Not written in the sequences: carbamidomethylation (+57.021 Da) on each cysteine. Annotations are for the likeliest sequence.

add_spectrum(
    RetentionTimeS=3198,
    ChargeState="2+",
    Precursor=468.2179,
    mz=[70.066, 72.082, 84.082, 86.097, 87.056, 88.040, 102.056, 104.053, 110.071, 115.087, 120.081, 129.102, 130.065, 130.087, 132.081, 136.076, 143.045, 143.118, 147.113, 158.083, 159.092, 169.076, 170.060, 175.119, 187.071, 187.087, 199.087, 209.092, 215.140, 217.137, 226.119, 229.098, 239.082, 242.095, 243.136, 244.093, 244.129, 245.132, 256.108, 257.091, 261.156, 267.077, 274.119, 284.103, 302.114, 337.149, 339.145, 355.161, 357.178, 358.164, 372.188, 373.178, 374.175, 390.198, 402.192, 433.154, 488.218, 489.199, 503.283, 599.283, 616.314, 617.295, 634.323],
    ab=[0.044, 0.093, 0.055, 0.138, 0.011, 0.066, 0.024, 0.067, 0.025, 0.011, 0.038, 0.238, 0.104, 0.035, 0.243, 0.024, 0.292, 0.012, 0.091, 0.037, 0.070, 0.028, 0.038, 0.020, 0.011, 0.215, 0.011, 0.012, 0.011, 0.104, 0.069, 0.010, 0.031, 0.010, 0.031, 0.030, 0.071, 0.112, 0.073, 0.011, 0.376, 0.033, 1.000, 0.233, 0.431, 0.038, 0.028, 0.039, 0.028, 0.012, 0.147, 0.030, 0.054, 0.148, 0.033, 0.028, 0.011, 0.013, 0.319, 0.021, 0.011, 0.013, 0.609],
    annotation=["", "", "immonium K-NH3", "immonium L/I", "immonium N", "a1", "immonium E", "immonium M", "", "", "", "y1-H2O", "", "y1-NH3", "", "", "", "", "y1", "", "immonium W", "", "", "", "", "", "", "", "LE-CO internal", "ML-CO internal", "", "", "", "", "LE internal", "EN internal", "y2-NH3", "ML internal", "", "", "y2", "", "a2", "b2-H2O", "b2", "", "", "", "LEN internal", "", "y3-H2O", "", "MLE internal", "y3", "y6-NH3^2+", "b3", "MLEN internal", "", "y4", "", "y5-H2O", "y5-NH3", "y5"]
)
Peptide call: DWMLENK
Probability: 0.99
Monoisotopic mass: 934.4219 Da | Matched intensity: 73% | Backbone bonds with an ion: 5 of 6 | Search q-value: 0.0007 | Measured neutral mass: 934.421 Da | Order not shown by the fragments: D1-W2

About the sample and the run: Biological source: Methylocystis hydrogenophila. Sample details: strain: SC2; material: cells. The protein sample was treated with trypsin for digestion. The instrument in this experiment was Q Exactive.